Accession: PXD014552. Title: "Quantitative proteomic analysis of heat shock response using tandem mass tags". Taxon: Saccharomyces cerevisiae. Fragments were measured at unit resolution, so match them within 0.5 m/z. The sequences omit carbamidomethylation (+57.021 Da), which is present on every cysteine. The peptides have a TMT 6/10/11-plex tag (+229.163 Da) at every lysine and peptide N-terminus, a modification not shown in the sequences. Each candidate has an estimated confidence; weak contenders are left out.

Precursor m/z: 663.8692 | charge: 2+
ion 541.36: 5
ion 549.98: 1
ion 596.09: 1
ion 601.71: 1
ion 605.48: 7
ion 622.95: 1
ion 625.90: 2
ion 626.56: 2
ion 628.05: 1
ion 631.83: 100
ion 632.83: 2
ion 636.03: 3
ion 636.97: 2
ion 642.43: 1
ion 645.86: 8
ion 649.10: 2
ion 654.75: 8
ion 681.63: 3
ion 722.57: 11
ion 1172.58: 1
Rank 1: no peptide assigned
Neutral mass: 1325.724 Da